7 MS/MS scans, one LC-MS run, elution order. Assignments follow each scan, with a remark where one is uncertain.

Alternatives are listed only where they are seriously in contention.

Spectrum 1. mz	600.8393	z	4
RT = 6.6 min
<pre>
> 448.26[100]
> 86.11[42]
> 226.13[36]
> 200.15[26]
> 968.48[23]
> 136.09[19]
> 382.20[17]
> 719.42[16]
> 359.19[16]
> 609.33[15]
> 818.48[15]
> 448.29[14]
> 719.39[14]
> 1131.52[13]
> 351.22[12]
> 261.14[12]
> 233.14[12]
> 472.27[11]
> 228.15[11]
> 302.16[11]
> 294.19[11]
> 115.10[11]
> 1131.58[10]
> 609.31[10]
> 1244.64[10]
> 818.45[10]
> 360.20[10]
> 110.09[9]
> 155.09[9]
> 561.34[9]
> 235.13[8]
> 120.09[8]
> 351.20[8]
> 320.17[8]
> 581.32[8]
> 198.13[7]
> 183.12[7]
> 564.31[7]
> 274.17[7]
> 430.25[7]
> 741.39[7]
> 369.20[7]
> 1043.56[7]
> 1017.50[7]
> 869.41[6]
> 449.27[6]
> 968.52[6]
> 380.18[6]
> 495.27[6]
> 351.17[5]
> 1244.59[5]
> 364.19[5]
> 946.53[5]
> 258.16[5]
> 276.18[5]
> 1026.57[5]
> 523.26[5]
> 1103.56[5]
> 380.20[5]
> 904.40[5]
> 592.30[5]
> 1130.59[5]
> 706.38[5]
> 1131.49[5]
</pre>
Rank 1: NGVLAEVVESSDLVQSAIDLIVK isolated at M+2
Certainty: 0.50
Competing matches: something else - 0.50
Neutral mass: 2399.328 Da (M+2 peak)
Assignments:
- 359.19: y3
- 472.27: y4
- 294.19: y5^2
- 136.09: b3^2
- 968.48: y9-18
- 155.09: b2-17
- 228.15: y2-18 or b5^2
- 86.11: immonium L/I

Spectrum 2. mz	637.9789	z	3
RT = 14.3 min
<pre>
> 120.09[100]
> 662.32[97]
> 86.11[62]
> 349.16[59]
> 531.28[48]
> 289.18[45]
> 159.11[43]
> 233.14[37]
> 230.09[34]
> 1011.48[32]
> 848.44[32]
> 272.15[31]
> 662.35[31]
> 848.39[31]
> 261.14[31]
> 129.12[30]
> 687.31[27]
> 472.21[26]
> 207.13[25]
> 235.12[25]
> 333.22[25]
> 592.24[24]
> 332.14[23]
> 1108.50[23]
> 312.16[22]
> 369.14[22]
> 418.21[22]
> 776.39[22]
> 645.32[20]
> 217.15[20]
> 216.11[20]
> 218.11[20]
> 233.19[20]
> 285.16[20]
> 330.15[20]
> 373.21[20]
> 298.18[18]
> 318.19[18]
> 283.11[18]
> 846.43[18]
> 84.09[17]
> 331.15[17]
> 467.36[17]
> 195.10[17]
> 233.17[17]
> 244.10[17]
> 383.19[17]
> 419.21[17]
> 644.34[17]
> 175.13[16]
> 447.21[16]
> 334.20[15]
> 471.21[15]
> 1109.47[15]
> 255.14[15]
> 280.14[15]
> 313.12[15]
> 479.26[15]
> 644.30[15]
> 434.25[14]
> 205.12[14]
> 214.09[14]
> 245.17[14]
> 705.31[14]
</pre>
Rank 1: NSFLQDVPYWMLQ[Deamidated]NR
Certainty: 0.95
Competing matches: none
Backbone bonds with an ion: 10 of 14 | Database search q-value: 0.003 | Neutral mass: 1910.915 Da | Order not fixed by the main ion series: N1-F3, L4-D6
Assignments:
- 175.13: y1
- 289.18: y2
- 418.21: y3
- 531.28: y4
- 662.32: y5
- 848.44: y6
- 1011.48: y7
- 1108.50: y8
- 349.16: b3
- 705.31: b6
- 272.15: y2-17
- 644.34: y5-18
- 645.32: y5-17
- 687.31: b6-18
- 434.25: a4
- 86.11: immonium L/I
- 120.09: immonium F
- 159.11: immonium W
- 1109.47: y8+i

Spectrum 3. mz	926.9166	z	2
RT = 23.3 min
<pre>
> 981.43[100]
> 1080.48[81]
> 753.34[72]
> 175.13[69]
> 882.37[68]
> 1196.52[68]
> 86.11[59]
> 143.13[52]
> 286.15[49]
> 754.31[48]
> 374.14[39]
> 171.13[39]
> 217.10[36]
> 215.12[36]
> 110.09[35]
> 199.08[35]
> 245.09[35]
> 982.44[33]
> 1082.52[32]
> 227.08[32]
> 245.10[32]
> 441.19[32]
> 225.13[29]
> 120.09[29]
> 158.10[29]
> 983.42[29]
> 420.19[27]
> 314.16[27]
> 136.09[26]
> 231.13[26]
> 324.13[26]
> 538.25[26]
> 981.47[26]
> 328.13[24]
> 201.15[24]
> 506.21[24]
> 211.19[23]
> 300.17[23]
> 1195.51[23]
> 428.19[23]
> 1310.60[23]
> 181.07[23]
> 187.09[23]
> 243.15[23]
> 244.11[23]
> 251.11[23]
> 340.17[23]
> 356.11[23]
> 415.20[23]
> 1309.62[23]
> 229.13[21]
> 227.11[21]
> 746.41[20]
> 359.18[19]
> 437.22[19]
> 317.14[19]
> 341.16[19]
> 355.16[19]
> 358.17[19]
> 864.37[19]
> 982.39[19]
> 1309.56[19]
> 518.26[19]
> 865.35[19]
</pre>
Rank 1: GIEDELDVVEGMQFDR isolated at M+1
Certainty: 0.85
Competing matches: something else - 0.15
Backbone bonds with an ion: 10 of 15 | Neutral mass: 1851.819 Da (M+1 peak) | Order not fixed by the main ion series: G1-I2, E5-L6, G11-Q13, F14-D15
Assignments:
- 175.13: y1
- 437.22: y3
- 753.34: y6
- 882.37: y7
- 981.43: y8
- 1080.48: y9
- 1195.51: y10
- 171.13: b2
- 300.17: b3
- 415.20: b4
- 158.10: y1-17
- 420.19: y3-17
- 864.37: y7-18
- 143.13: a2
- 86.11: immonium L/I
- 120.09: immonium F

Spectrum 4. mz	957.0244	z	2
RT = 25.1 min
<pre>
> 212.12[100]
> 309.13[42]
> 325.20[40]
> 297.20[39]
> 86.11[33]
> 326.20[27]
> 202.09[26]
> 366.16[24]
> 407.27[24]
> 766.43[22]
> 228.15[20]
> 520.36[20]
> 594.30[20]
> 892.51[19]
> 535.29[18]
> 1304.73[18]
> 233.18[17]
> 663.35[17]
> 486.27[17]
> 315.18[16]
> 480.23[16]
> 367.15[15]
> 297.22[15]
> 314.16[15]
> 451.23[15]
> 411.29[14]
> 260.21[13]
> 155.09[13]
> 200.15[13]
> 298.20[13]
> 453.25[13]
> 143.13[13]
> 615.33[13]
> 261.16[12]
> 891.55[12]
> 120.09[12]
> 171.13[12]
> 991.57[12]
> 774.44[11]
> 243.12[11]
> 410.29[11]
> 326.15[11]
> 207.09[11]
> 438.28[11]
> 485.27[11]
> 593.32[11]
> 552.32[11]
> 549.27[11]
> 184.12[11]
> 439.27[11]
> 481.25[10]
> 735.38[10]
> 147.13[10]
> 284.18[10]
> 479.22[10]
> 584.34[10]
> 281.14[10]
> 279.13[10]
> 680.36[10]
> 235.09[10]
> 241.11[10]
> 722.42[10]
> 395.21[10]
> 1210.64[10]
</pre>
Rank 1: GNPGGLLNQAVGLSN[Deamidated]LFIK
Certainty: 0.95
Competing matches: none
Backbone bonds with an ion: 9 of 18 | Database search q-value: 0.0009 | Neutral mass: 1912.034 Da | Order not fixed by the main ion series: G1-G4, G5-L7, N8-A10, G12-L13, S14-N15
Assignments:
- 147.13: y1
- 260.21: y2
- 407.27: y3
- 520.36: y4
- 722.42: y6
- 892.51: y8
- 991.57: y9
- 1304.73: y12
- 326.20: b4
- 155.09: b2-17
- 309.13: b4-17
- 366.16: b5-17
- 479.22: b6-17
- 241.11: a3
- 86.11: immonium L/I
- 120.09: immonium F

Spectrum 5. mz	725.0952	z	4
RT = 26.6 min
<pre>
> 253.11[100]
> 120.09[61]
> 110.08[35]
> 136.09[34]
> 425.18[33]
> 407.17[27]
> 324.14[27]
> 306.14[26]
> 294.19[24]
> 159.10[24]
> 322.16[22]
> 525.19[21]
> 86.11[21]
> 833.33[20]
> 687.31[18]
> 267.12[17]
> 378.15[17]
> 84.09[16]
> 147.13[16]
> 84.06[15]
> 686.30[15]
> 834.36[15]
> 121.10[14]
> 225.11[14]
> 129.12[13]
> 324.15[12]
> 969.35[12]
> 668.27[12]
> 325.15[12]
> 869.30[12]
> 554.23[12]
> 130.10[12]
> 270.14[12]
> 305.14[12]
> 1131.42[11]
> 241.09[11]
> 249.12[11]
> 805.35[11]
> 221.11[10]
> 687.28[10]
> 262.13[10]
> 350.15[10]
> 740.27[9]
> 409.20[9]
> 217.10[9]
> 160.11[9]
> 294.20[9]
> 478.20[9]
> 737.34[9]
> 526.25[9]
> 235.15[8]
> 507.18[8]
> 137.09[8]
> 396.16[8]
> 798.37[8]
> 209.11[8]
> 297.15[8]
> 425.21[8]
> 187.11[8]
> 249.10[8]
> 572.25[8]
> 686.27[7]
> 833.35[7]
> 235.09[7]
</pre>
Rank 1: DHATFNFLQWYVSEQHEEEVLFK isolated at M+1
Certainty: 0.85
Competing matches: something else - 0.15
Backbone bonds with an ion: 10 of 22 | Neutral mass: 2896.352 Da (M+1 peak) | Order not fixed by the main ion series: D1-H2, L8-Y11, V12-E18, E19-L21
Assignments:
- 147.13: y1
- 294.19: y2
- 737.34: y12^2
- 253.11: b2
- 324.14: b3
- 425.18: b4
- 572.25: b5
- 686.30: b6
- 833.33: b7
- 1131.42: b18^2
- 129.12: y1-18
- 235.15: b2-18
- 306.14: b3-18
- 554.23: b5-18
- 668.27: b6-18
- 225.11: a2
- 407.17: y3 or b4-18
- 805.35: b13^2 or a7
- 86.11: immonium L/I
- 110.08: immonium H
- 120.09: immonium F
- 136.09: immonium Y
- 159.10: immonium W

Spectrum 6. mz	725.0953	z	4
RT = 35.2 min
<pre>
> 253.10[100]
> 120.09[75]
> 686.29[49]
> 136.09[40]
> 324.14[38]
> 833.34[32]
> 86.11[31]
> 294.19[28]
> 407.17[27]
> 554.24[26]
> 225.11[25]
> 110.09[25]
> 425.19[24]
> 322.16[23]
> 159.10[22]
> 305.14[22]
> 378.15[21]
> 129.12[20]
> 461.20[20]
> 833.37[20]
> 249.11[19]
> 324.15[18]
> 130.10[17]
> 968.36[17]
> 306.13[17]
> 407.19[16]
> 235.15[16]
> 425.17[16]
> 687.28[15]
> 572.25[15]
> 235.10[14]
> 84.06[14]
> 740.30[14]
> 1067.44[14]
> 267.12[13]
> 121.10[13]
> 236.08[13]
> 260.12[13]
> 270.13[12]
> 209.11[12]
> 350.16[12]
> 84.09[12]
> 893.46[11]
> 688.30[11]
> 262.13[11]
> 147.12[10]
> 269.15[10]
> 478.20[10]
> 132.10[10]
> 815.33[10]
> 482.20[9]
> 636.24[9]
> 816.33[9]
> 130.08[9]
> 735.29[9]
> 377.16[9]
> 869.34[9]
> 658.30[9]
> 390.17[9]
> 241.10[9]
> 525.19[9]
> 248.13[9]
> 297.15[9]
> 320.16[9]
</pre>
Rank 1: DHATFNFLQWYVSEQHEEEVLFK isolated at M+1
Certainty: 0.55
Competing matches: DHATFNFLQWYVSEQ[Deamidated]HEEEVLFK - 0.25; DHATFNFLQ[Deamidated]WYVSEQHEEEVLFK - 0.05; something else - 0.15
Neutral mass: 2896.352 Da (M+1 peak)
Assignments (best match):
- 147.12: y1
- 294.19: y2
- 893.46: y7
- 253.10: b2
- 324.14: b3
- 425.19: b4
- 572.25: b5
- 686.29: b6
- 833.34: b7
- 1067.44: b17^2
- 129.12: y1-18
- 235.10: b2-18
- 554.24: b5-18
- 815.33: b7-18
- 225.11: a2
- 658.30: a6
- 407.17: b4-18 or y3
- 86.11: immonium L/I
- 110.09: immonium H
- 120.09: immonium F
- 136.09: immonium Y
- 159.10: immonium W
- 687.28: b6+i

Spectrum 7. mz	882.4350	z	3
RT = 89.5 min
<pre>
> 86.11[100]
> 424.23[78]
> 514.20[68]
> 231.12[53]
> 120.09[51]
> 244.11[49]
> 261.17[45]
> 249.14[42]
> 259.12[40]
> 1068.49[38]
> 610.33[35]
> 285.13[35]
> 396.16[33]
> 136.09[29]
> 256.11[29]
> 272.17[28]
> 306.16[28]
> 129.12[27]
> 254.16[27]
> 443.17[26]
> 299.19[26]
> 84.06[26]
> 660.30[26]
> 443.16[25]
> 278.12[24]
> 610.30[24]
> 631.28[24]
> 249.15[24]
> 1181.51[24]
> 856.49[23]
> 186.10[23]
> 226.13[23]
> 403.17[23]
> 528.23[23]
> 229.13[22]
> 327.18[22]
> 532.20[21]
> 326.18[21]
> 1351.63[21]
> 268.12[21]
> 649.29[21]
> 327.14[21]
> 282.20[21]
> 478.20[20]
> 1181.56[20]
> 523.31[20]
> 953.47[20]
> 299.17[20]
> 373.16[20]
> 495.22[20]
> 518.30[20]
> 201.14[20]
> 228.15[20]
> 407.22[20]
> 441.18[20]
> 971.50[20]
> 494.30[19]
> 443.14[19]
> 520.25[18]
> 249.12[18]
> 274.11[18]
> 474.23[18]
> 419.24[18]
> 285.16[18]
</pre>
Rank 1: EFN[Deamidated]SAVFTGLVQGIIDQSQSVYNK
Certainty: 0.30
Competing matches: EFNSAVFTGLVQGIIDQSQSVYNK isolated at M+1 - 0.15; EFNSAVFTGLVQ[Deamidated]GIIDQSQSVYNK - 0.05; something else - 0.50
Neutral mass: 2644.283 Da
Assignments (best match):
- 261.17: y2
- 424.23: y3
- 523.31: y4
- 610.33: y5
- 953.47: y8
- 1068.49: y9
- 1181.51: y10
- 649.29: b6
- 129.12: y1-18
- 244.11: y2-17
- 407.22: y3-17
- 259.12: b2-18
- 532.20: b5-18
- 631.28: b6-18
- 249.14: a2
- 1351.63: b13 or y12
- 86.11: immonium L/I
- 120.09: immonium F
- 136.09: immonium Y

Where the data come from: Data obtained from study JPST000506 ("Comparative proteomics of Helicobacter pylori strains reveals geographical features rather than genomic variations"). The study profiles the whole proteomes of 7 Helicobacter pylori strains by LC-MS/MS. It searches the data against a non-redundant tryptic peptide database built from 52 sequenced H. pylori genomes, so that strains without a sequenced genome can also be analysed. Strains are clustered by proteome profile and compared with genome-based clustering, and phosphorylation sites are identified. Conditions of this sample: organism: Helicobacter pylori. Proteins were digested with trypsin. Expect fragment mass errors of up to 0.5 m/z.